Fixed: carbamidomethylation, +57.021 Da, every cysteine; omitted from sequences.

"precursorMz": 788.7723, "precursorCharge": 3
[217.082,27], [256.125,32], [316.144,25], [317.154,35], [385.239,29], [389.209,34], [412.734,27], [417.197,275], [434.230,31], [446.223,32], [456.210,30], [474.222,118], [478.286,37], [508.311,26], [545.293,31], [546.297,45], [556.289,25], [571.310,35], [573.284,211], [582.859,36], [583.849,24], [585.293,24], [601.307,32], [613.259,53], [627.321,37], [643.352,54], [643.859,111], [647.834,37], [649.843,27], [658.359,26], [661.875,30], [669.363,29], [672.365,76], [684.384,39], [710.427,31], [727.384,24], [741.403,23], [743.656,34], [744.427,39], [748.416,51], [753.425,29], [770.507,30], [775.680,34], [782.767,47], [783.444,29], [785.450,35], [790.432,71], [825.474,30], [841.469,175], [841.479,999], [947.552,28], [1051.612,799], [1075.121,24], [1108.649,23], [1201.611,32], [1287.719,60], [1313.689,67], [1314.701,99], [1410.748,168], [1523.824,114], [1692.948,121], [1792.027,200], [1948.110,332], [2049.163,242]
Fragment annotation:
  744.427 y7
  841.479 y8 +P
  1051.612 y10 +PL
  582.859 y11++ +I
  790.432 y15++
  1692.948 y16 +L
  1792.027 y17 +V
  1948.110 y19 +GV
  2049.163 y20 +T
  217.082 b2 +TD
  417.197 b4 +VT
  474.222 b5 +G
  573.284 b6 +V
  672.365 b7 +V
  785.450 b8 +L
  1313.689 b13
  1410.748 b14 +P
  1523.824 b15 +L
  412.734 y8-NH3++
  456.210 b5-H2O
  753.425 b15-H2O++
  446.223 a5
  545.293 a6
  782.767 precursor-H2O+++
  1314.701 b13 13C
Ranking:
#1 TDVTGVVLDDKGIPLPAANVLEK [0.99]
Modified residues: none | Elemental formula: C105H178N26O35 | Calculated mass: 2363.2948 Da | Matched intensity: 74% | Backbone bonds with an ion: 12 of 22 | Protein match: SusC-like TonB-dependent receptor (Fjoh_3127, A5FF77) | Order not shown by the fragments: T1-D2, D9-G12, A17-K23

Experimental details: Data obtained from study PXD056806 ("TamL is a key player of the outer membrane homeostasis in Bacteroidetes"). Sample origin: Flavobacterium johnsoniae. Sample details: medium: CYE medium. Proteolysis: trypsin. Mass spectrometer used: timsTOF Pro.